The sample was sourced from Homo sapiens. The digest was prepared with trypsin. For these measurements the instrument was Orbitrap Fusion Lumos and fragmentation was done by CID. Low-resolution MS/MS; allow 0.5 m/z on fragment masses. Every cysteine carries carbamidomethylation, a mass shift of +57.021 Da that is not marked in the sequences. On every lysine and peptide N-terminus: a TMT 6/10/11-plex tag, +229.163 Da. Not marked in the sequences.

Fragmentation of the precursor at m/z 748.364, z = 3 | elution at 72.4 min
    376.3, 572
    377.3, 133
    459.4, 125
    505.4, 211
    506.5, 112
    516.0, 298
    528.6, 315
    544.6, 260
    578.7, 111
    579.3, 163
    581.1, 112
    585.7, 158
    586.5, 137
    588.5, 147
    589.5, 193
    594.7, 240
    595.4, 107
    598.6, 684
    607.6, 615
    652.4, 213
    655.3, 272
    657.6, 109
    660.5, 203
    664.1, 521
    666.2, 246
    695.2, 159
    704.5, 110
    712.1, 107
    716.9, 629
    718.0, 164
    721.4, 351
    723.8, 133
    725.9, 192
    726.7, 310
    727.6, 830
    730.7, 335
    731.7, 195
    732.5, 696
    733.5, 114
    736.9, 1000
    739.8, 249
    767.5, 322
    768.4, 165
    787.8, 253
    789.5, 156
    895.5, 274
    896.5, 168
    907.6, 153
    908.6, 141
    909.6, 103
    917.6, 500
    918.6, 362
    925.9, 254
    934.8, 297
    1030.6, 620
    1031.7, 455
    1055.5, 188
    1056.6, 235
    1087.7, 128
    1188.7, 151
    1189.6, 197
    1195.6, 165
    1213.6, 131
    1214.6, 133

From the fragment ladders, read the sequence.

Given a precursor m/z of 748.364 and a charge of 3+, the neutral mass equals 2242.070 Da.

Series: y; read from: C-terminus; start: water plus a proton (19.018):
y1 376.3: +357.3 = K(+229.16)
y2 505.4: +129.1 = E
y3 652.4: +147.0 = maybe F, or M(+15.99)
y4 767.5: +115.1 = D
y5 895.5: +128.0 = Q
y6 1055.5: +160.0 = C(+57.02)
y8 1213.6: +158.1 = a gap that fits A + S, or G + T (order open)
Final y -> MH+: 1029.5 = residues not identified by this step

In the b series, reading runs from the N-terminus and begins at a proton (1.007):
b? 660.5: +659.5 = residues not identified by this step
b? 789.5: +129.0 = E
b? 917.6: +128.1 = Q
b? 1030.6: +113.0 = L/I
b? 1087.7: +57.1 = G
b? 1188.7: +101.0 = T

Putting the steps together: <gap 659.5>EQLGTCQD<gap 147.0>EK. This is not a full sequence. Read L as L or I.

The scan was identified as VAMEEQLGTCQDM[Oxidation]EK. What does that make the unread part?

[TMT6plex]-VAME accounts for the 659.5 gap (calc. 659.352).
M[Oxidation] accounts for the 147.0 gap (calc. 147.035).
The whole peptide comes to 2242.069 Da, against 2242.070 measured.

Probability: 99%
Explained peaks: y1 376.3, y2 505.4, y3 652.4, y4 767.5, y5 895.5, y6 1055.5, y6^2 528.6, y8 1213.6, y8^2 607.6, y9^2 664.1, b4 660.5, b5 789.5, b6 917.6, b7 1030.6, b7^2 516.0, b8 1087.7, b8^2 544.6, b9 1188.7, b14^2 934.8, y1 iso1 377.3, y4 iso1 768.4, y5 iso1 896.5, b6 iso1 918.6, b7 iso1 1031.7